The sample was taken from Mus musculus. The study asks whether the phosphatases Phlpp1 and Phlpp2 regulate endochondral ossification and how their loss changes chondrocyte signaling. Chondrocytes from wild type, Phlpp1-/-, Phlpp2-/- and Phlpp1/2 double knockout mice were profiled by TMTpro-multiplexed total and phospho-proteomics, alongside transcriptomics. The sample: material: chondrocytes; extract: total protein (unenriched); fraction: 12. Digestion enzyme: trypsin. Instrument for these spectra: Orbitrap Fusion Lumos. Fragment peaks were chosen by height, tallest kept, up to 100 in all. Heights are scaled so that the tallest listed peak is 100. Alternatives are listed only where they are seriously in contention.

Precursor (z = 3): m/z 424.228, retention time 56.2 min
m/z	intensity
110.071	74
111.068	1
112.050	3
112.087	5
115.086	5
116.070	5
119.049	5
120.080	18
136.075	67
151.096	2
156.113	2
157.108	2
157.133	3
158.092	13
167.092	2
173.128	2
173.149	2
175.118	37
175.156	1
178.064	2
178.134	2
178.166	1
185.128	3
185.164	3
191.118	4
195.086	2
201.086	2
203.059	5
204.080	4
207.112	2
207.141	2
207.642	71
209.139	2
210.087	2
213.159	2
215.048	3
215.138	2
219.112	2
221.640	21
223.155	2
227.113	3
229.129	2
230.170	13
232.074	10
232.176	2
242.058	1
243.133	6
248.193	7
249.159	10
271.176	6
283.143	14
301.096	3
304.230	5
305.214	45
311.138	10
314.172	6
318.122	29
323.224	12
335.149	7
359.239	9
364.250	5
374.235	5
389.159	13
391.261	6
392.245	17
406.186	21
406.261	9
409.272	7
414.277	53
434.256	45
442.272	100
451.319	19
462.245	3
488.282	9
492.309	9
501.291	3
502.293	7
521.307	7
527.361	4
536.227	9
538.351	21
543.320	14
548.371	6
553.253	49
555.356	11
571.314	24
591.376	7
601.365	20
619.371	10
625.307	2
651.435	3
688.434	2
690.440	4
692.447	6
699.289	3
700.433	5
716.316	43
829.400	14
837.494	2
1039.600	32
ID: (tmtpro)-HLYFAC(cam)R (confident)
Molecular formula: C52[13C]7H88N14[15N]2O13S | Intensity explained: 56% | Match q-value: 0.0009 | Neutral mass: 1269.662 Da
Peak annotations:
442.27 b1
110.07 immonium H
136.08 immonium Y
414.28 a1
553.25 y4
305.21 cleaved tag
716.32 y5
175.12 y1
318.12 y2-NH3
406.19 y3
221.64 b1++
120.08 immonium F
829.40 y6
283.14 internal YF-CO
389.16 y3-NH3
158.09 y1-NH3
555.36 b2
232.07 internal AC(cam)
311.14 internal YF
536.23 y4-NH3
335.15 y2
112.09 immonium R-NH3
204.08 internal AC(cam)-CO
527.36 a2
191.12 internal FA-CO
699.29 y5-NH3
219.11 internal FA
157.11 y1-H2O